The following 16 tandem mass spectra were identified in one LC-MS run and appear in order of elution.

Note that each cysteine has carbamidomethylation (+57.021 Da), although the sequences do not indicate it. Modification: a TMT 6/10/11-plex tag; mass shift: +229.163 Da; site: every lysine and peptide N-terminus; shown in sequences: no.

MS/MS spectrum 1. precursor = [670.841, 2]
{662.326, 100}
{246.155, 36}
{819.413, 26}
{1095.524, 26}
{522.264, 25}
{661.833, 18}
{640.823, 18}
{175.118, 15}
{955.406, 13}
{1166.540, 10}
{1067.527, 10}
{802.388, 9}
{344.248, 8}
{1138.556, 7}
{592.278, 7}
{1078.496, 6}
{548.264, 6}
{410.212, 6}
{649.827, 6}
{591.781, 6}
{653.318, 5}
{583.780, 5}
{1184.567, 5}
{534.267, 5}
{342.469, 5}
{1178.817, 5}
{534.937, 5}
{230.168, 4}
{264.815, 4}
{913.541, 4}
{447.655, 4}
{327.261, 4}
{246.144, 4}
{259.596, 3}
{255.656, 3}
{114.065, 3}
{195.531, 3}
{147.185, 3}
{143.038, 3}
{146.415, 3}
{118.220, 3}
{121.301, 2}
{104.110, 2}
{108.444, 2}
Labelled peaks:
175.118: y1 +R
246.155: y2 +A
522.264: y4 +FE
955.406: y9
819.413: b6
410.212: b6^2
1095.524: b8 +FE
548.264: b8^2
583.780: b9^2 +A
802.388: b6-17
1078.496: b8-17
1067.527: a8
661.833: p-18^2
662.326: p-17^2
230.168: whole tag
Suggested sequence: RSGSSDFEAR (very likely, 90%)
From protein: Acyl-coenzyme A oxidase (ACOX3, A0ABI7Z2U2) | Location: 538-547

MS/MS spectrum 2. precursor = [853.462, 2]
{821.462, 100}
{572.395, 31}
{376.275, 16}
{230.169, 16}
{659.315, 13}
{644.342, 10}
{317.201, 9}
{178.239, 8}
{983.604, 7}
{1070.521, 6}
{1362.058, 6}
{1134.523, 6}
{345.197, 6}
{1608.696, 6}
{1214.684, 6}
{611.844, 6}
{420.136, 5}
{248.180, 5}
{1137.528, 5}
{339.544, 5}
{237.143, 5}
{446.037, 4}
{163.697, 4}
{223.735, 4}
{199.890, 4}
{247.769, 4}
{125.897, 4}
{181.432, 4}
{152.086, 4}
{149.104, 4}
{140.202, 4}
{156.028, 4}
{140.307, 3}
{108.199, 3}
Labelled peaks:
376.275: y1 +K
572.395: y3 +PV
983.604: y8
1214.684: y11 +SGS
345.197: b1 +D
1134.523: b10
659.315: b5-64
1070.521: b10-64
317.201: a1
821.462: p-64^2
230.169: whole tag
Suggested sequence: DM(ox)SGSPASGVPVK (very likely, 90%)
From protein: C4a anaphylatoxin (A0ABI7YU38) | Location: 497-509

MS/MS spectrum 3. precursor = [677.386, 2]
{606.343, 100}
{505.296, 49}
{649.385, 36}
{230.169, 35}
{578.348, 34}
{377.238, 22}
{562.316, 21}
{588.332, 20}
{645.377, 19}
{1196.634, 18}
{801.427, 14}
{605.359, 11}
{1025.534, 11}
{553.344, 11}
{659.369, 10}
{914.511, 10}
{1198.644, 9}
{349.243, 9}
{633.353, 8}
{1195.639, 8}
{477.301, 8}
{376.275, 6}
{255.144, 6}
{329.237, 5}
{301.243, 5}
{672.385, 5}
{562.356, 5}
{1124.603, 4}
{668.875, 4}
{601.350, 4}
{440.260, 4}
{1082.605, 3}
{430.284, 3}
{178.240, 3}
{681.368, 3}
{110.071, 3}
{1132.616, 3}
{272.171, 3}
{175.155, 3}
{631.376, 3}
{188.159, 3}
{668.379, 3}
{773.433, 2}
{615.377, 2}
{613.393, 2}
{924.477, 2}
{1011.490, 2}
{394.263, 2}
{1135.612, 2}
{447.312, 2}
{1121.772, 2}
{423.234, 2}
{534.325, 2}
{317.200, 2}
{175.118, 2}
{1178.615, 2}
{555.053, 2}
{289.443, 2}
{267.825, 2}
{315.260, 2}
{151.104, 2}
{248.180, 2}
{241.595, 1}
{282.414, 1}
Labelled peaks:
175.118: y1 +R
272.171: y2 +P
440.260: y4 +PA
553.344: y5 +L
1025.534: y10
329.237: b1 +V
430.284: b2 +T
601.350: b4 +GN
672.385: b5 +A
801.427: b6 +E
914.511: b7 +L
1082.605: b9 +PA
255.144: y2-17
423.234: y4-17
301.243: a1
773.433: a6
668.379: p-18^2
668.875: p-17^2
230.169: whole tag
Suggested sequence: VTGNAELPAPR (near certain, 99%)
From protein: Amine oxidase domain-containing protein (PAOX, A0ABI7X9X9) | Location: 411-421

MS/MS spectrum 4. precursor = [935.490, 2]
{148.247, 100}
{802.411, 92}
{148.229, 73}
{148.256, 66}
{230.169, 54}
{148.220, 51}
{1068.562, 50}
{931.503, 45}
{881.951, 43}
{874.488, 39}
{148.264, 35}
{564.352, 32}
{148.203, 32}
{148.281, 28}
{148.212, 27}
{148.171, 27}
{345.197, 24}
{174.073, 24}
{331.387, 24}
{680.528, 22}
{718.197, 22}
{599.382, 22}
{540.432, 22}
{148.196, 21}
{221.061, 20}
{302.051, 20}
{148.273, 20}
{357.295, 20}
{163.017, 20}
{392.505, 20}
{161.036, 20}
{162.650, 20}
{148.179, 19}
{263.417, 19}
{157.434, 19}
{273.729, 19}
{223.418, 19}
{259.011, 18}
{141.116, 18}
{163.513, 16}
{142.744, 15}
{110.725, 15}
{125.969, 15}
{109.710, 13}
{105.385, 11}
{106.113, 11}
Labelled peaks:
564.352: y3 +TSK
874.488: y5 +FY
931.503: y6 +G
1068.562: y7 +H
345.197: b1 +D
802.411: b5
230.169: whole tag
Suggested sequence: DLTQDHGFYTSK (very likely, 90%)
From protein: Dihydropyrimidine dehydrogenase [NADP(+)] (DPYD, A0ABI7YEE6) | Location: 296-307

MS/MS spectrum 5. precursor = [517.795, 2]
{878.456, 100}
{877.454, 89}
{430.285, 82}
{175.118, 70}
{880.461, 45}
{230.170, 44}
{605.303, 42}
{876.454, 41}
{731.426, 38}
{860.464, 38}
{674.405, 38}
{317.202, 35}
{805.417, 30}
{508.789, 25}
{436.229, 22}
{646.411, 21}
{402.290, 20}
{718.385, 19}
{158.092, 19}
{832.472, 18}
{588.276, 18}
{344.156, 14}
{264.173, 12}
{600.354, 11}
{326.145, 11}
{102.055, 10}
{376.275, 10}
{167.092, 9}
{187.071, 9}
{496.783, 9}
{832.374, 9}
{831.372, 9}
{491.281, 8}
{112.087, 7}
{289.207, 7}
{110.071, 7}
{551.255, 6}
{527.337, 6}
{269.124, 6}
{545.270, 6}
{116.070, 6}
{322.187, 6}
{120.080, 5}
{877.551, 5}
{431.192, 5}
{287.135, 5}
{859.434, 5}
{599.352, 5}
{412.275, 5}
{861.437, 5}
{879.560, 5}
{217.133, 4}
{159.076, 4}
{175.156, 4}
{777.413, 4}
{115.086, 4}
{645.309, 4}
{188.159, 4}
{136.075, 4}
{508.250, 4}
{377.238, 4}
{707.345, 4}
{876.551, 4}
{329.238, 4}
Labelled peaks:
175.118: y1 +R
508.250: y4 +FGE
605.303: y5 +P
718.385: y6 +L
317.202: b1 +S
430.285: b2 +L
527.337: b3 +P
674.405: b4 +F
731.426: b5 +G
860.464: b6 +E
158.092: y1-17
287.135: y2-17
344.156: y3-17
588.276: y5-17
412.275: b2-18
289.207: a1
402.290: a2
646.411: a4
832.472: a6
508.789: p-18^2
159.076: internal GE-28
187.071: internal GE
431.192: internal PFGE
102.055: imm(E)
112.087: imm(R-17)
120.080: imm(F)
230.170: whole tag
Suggested sequence: SLPFGER (near certain, 99%)
From protein: Dipeptidyl peptidase 7 (DPP7, A0ABI7YSY0) | Location: 118-124

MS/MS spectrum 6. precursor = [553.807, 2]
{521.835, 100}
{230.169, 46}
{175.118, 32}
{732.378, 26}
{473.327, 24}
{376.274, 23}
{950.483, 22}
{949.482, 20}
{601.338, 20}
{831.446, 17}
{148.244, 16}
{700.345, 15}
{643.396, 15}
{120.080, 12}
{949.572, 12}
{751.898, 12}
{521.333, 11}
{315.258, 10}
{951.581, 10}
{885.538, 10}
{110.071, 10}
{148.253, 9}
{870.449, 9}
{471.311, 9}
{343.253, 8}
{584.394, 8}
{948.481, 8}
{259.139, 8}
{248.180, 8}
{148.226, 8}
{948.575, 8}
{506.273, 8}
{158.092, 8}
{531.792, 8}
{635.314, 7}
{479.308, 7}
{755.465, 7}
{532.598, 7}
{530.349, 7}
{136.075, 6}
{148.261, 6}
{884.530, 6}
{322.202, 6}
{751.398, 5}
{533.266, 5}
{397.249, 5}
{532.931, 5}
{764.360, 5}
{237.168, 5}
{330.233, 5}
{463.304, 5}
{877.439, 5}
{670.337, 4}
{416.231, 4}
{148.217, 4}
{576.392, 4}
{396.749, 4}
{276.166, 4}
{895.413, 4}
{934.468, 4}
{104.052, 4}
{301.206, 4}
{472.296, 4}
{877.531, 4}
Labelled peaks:
175.118: y1 +R
276.166: y2 +T
506.273: y4 +MV
635.314: y5 +E
764.360: y6 +E
343.253: b1 +L
472.296: b2 +E
601.338: b3 +E
732.378: b4 +M
831.446: b5 +V
158.092: y1-17
259.139: y2-17
315.258: a1
104.052: imm(M)
230.169: whole tag
Suggested sequence: LEEMVTR (near certain, 99%)
From protein: UEV domain-containing protein (TSG101, A0ABI7YGP3) | Location: 271-277

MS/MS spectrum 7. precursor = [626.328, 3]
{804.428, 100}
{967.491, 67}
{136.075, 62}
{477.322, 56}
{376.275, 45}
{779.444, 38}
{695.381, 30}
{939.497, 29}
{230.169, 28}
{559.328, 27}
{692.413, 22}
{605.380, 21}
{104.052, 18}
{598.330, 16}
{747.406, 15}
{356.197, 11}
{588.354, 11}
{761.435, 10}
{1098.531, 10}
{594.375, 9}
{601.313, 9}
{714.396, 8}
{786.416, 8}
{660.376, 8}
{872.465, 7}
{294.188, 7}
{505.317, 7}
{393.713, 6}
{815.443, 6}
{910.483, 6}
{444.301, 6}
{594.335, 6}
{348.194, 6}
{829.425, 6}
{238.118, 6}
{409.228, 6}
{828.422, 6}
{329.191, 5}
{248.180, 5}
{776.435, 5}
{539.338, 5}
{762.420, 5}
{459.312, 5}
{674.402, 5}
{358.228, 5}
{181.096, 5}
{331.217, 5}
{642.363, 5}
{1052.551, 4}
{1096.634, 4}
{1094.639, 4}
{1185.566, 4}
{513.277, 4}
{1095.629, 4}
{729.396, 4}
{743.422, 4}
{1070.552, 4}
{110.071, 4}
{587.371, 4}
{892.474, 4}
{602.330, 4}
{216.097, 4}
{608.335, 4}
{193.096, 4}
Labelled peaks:
376.275: y1 +K
477.322: y2 +T
605.380: y3 +Q
692.413: y4 +S
779.444: y5 +S
910.483: y6 +M
331.217: b1 +T
444.301: b2 +L
559.328: b3 +D
660.376: b4 +T
747.406: b5 +S
804.428: b6 +G
967.491: b7 +Y
1098.531: b8 +M
1185.566: b9 +S
459.312: y2-18
587.371: y3-18
588.354: y3-17
294.188: y3-18^2
674.402: y4-18
761.435: y5-18
762.420: y5-17
892.474: y6-18
642.363: b4-18
729.396: b5-18
786.416: b6-18
776.435: a6
939.497: a7
216.097: internal SQ
104.052: imm(M)
136.075: imm(Y)
230.169: whole tag
Suggested sequence: TLDTSGYMSSQTK (near certain, 99%)

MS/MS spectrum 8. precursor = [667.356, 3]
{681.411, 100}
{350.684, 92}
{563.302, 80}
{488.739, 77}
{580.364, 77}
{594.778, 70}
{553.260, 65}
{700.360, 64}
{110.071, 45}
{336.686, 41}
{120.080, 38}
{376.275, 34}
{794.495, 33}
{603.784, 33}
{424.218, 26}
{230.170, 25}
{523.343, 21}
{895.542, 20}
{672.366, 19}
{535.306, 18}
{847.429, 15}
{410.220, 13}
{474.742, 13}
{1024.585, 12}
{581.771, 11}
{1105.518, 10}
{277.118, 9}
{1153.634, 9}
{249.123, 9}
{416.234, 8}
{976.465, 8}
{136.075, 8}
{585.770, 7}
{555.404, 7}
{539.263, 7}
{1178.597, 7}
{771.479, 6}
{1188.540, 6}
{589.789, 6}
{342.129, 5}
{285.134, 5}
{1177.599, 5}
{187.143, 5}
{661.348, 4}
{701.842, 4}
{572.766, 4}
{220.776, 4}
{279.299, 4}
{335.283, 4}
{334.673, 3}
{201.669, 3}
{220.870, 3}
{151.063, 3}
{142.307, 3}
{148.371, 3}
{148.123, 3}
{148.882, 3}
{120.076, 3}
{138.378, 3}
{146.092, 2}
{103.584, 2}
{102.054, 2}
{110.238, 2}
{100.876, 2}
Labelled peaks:
376.275: y1 +K
523.343: y2 +F
580.364: y3 +G
681.411: y4 +T
794.495: y5 +L
895.542: y6 +T
1024.585: y7 +E
1153.634: y8 +E
416.234: b2 +EG
563.302: b3 +F
700.360: b4 +H
350.684: b4^2
847.429: b5 +F
424.218: b5^2
976.465: b6 +E
488.739: b6^2
1105.518: b7 +E
553.260: b7^2
603.784: b8^2 +T
1188.540: b8-18
594.778: b8-18^2
701.842: b10-18^2
535.306: a3
672.366: a4
661.348: p-18^3
249.123: internal FE-28
277.118: internal FE
285.134: internal FH
102.054: imm(E)
110.071: imm(H)
120.080: imm(F)
230.170: whole tag
Suggested sequence: EGFHFEETLTGFK (near certain, 99%)
From protein: Phosphoglucomutase 2 (PGM2, A0ABI7YVM4) | Location: 391-403

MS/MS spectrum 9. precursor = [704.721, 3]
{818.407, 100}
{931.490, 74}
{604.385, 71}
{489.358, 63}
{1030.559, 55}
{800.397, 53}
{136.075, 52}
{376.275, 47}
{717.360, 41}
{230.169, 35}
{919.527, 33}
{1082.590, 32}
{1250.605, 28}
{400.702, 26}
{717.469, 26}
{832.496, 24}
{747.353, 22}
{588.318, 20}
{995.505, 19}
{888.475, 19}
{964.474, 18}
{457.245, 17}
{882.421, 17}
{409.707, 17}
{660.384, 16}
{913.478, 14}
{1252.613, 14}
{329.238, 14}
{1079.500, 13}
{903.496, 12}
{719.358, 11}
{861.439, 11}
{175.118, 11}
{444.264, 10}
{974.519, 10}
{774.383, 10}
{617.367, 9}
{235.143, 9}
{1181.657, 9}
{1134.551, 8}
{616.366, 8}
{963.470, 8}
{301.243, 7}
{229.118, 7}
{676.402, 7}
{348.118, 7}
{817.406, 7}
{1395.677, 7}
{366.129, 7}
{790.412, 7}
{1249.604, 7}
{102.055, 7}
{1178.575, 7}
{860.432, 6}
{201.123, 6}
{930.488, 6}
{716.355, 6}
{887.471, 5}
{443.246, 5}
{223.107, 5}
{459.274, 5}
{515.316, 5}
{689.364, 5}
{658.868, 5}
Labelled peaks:
376.275: y1 +K
489.358: y2 +L
604.385: y3 +D
717.469: y4 +I
832.496: y5 +D
919.527: y6 +S
1082.590: y7 +Y
1181.657: y8 +V
459.274: b3 +AGT
588.318: b4 +E
717.360: b5 +E
818.407: b6 +T
931.490: b7 +I
1030.559: b8 +V
1395.677: b11 +YSD
800.397: b6-18
913.478: b7-18
689.364: a5
790.412: a6
903.496: a7
201.123: internal DI-28
229.118: internal DI
348.118: internal YSD-18
366.129: internal YSD
443.246: internal ETIV
102.055: imm(E)
136.075: imm(Y)
230.169: whole tag
Suggested sequence: AGTEETIVYSDIDLK (near certain, 99%)
From protein: Omega-amidase NIT2 (NIT2, A0ABI7X8I0) | Location: 233-247

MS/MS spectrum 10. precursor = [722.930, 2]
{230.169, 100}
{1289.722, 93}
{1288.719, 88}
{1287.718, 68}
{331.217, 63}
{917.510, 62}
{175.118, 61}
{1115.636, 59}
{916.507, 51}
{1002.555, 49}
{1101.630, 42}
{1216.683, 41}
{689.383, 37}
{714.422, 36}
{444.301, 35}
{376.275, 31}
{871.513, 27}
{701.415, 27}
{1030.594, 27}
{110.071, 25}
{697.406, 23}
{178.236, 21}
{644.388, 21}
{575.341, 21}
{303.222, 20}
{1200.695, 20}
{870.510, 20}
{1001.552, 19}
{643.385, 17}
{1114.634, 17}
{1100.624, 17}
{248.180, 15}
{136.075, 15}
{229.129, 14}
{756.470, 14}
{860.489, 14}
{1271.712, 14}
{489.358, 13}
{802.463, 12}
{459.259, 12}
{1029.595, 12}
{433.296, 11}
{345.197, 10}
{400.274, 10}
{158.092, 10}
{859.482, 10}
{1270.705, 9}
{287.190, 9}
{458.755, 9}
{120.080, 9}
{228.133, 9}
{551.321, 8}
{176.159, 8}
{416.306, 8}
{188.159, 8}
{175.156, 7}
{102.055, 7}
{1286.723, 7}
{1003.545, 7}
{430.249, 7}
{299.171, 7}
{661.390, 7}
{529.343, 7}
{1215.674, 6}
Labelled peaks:
175.118: y1 +R
529.343: y5
643.385: y7 +GG
756.470: y8 +L
870.510: y9 +N
1001.552: y10 +M
1114.634: y11 +L
331.217: b1 +T
444.301: b2 +L
575.341: b3 +M
689.383: b4 +N
802.463: b5 +L
859.482: b6 +G
916.507: b7 +G
1029.595: b8 +L
1100.624: b9 +A
158.092: y1-17
229.129: y2-17
303.222: a1
416.306: a2
661.390: a4
228.133: internal LGG
299.171: internal GGLA
230.169: whole tag
Suggested sequence: TLMNLGGLAVAR (near certain, 99%)
From protein: Transgelin (TAGLN2, A0ABI7XMM5) | Location: 196-207

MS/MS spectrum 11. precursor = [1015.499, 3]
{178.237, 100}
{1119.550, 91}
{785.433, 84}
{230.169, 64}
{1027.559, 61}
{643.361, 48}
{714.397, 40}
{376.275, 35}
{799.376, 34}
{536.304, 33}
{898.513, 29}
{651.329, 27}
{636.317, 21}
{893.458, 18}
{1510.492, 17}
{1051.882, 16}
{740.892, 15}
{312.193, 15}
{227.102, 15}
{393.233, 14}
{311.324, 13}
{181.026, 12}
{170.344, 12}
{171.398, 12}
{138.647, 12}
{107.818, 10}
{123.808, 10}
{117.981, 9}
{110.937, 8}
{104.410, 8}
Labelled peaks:
376.275: y1 +K
536.304: y2 +C
651.329: y3 +D
893.458: y5 +LE
1119.550: y7 +PE
643.361: b4
714.397: b5 +A
785.433: b6 +A
898.513: b7 +I
1027.559: b8 +E
227.102: internal EP
230.169: whole tag
Suggested sequence: NLADAAIEINADNNQEPELEDCK (very likely, 90%)
From protein: VWFA domain-containing protein (VWA8, A0ABI7Y807) | Location: 701-723

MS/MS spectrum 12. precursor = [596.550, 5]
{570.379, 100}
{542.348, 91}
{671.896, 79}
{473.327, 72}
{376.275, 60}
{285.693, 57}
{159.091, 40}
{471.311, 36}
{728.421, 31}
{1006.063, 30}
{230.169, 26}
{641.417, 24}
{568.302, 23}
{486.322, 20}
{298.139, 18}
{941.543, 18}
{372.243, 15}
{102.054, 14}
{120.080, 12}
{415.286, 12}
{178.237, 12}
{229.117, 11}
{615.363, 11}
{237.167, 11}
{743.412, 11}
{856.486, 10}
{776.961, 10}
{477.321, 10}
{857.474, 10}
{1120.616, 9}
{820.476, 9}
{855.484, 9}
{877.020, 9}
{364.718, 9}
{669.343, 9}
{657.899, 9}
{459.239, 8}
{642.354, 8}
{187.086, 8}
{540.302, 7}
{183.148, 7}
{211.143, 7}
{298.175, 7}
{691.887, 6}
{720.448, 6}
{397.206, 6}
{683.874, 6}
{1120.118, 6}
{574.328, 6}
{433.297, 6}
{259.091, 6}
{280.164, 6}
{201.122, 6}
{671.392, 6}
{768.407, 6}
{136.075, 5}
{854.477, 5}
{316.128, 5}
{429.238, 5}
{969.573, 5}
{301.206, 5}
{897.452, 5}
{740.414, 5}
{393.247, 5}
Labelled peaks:
376.275: y1 +K
473.327: y2 +P
237.167: y2^2
570.379: y3 +P
285.693: y3^2
641.417: y4 +A
301.206: b1 +A
372.243: b2 +A
471.311: b3 +V
542.348: b4 +A
728.421: b5 +W
857.474: b6 +E
671.896: b9^2 +AGK
776.961: b11^2 +PL
820.476: b12^2 +S
877.020: b13^2 +I
941.543: b14^2 +E
1006.063: b15^2 +E
1120.118: b17^2 +VE
183.148: internal PL-28
201.122: internal LS
211.143: internal PL
229.117: internal EV
259.091: internal EE
280.164: internal PLS-18
298.175: internal PLS
316.128: internal WE
397.206: internal EVAP
415.286: internal GK
486.322: internal AGK
540.302: internal PLSIE
615.363: internal EAGK
669.343: internal PLSIEE
102.054: imm(E)
159.091: imm(W)
230.169: whole tag
1120.616: b17^2 isotope
Suggested sequence: AAVAWEAGKPLSIEEVEVAPPK (near certain, 99%)
From protein: S-(hydroxymethyl)glutathione dehydrogenase (ADH5, A0ABI7ZZ88) | Location: 10-31

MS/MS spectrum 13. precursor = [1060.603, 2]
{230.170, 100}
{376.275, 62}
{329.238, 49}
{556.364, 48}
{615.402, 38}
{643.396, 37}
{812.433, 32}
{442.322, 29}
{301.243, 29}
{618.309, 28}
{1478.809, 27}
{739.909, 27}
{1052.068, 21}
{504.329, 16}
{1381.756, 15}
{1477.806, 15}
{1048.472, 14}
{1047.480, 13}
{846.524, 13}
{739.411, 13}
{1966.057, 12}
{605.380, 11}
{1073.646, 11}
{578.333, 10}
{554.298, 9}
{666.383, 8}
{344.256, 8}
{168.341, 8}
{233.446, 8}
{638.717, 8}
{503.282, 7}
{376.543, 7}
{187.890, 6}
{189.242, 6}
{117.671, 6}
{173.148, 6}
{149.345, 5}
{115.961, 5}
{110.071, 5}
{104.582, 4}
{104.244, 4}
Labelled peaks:
376.275: y1 +K
578.333: y3 +SD
812.433: y5 +SF
1477.806: y12
739.411: y12^2
329.238: b1 +V
442.322: b2 +L
556.364: b3 +N
643.396: b4 +S
301.243: a1
615.402: a4
230.170: whole tag
Suggested sequence: VLNSPPGTSLISFSDK (very likely, 90%)
From protein: Alanine--glyoxylate aminotransferase (AGXT, P41689) | Location: 232-247

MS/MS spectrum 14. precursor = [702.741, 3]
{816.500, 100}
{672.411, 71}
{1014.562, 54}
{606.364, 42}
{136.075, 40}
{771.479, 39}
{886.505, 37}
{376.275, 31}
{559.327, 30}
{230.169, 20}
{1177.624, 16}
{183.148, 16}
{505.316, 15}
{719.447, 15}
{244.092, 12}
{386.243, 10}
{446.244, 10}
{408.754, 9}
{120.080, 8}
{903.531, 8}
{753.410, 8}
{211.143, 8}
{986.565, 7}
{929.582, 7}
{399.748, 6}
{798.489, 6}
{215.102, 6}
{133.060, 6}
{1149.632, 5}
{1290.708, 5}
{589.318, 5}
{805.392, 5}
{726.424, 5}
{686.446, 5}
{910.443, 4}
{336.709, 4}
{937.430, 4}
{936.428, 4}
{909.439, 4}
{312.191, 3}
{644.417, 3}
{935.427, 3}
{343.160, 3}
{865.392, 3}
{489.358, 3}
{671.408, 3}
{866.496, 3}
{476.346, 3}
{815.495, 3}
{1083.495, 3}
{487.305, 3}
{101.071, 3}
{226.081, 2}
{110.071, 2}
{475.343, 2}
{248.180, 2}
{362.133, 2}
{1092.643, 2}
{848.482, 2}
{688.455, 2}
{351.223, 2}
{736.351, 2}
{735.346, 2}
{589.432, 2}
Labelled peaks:
376.275: y1 +K
505.316: y2 +E
606.364: y3 +T
719.447: y4 +L
816.500: y5 +P
408.754: y5^2
929.582: y6 +L
1092.643: y7 +Y
446.244: b2 +SE
559.327: b3 +L
672.411: b4 +L
771.479: b5 +V
886.505: b6 +D
1014.562: b7 +Q
1177.624: b8 +Y
1290.708: b9 +L
487.305: y2-18
351.223: y4-18^2
798.489: y5-18
399.748: y5-18^2
644.417: a4
986.565: a7
1149.632: a8
183.148: internal LP-28
211.143: internal LP
215.102: internal VD
244.092: internal DQ
312.191: internal PLT
343.160: internal VDQ
101.071: imm(Q)
136.075: imm(Y)
230.169: whole tag
Suggested sequence: SELLVDQYLPLTEK (near certain, 99%)
From protein: Perilipin (PLIN2, A0ABI7YFT5) | Location: 183-196

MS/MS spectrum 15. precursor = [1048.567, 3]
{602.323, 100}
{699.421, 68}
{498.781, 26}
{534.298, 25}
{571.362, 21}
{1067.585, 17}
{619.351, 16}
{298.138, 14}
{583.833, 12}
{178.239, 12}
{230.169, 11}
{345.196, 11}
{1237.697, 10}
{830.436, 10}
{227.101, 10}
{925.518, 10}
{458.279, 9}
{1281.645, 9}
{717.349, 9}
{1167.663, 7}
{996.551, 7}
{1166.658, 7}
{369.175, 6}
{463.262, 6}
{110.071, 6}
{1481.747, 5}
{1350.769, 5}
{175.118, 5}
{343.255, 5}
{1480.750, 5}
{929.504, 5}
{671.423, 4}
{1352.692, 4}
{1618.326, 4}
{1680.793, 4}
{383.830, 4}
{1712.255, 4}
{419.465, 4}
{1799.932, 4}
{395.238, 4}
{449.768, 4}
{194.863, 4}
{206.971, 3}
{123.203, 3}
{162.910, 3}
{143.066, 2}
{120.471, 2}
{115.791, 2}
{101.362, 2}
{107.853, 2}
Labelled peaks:
175.118: y1 +R
602.323: y6
717.349: y7 +D
830.436: y8 +I
929.504: y9 +V
1281.645: y13
1352.692: y14 +A
1480.750: y15 +Q
345.196: b1 +D
458.279: b2 +L
571.362: b3 +L
699.421: b4 +Q
925.518: b6 +PE
996.551: b7 +A
1067.585: b8 +A
1166.658: b9 +V
1237.697: b10 +A
1350.769: b11 +L
671.423: a4
227.101: internal PE
298.138: internal PEA
369.175: internal PEAA
110.071: imm(H)
230.169: whole tag
1167.663: b9 isotope
1481.747: y15 isotope
Suggested sequence: DLLQPEAAVALLEAQAGTGHVIDPATSAR (near certain, 99%)
From protein: Plectin (PYGM, A0ABI7VTX6) | Location: 3433-3461

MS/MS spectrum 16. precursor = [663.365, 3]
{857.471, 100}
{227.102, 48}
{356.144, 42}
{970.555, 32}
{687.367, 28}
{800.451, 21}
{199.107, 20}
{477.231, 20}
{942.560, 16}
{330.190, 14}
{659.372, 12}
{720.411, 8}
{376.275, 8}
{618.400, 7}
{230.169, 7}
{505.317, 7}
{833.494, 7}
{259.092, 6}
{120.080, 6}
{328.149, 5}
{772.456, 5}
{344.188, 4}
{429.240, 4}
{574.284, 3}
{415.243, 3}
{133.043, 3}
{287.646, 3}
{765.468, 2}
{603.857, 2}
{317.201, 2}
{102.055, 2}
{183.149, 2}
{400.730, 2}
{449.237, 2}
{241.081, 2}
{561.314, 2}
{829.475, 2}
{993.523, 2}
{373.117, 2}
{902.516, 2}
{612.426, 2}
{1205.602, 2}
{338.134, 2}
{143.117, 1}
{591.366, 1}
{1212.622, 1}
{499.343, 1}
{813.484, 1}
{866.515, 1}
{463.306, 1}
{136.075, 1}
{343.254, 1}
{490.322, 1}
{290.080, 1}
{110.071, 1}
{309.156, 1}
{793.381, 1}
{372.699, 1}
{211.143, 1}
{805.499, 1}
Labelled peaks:
376.275: y1 +K
505.317: y2 +E
618.400: y3 +L
765.468: y4 +F
866.515: y5 +T
343.254: b1 +I
490.322: b2 +F
591.366: b3 +T
720.411: b4 +E
833.494: b5 +L
993.523: b6 +C
1205.602: b8-18
805.499: a5
102.055: imm(E)
120.080: imm(F)
133.043: imm(C(cam))
230.169: whole tag
Suggested sequence: IFTELCETFLEK (very likely, 90%)
From protein: Exportin-1/Importin-beta-like domain-containing protein (TNPO3, A0ABI7X138) | Location: 298-309

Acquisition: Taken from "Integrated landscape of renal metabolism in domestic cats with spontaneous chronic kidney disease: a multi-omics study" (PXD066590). Derived from Felis catus. Tissue bead-beaten in RIPA, spiked with beta-lactoglobulin, reduced, alkylated, acetone precipitated, trypsin/Lys-C digested, TMT 6-plex labelled, pooled, RP and SCX cleaned; nanoLC-MS/MS on Orbitrap Fusion Lumos, three injections per TMT set. Protein cleavage by trypsin. Instrument = Orbitrap Fusion Lumos.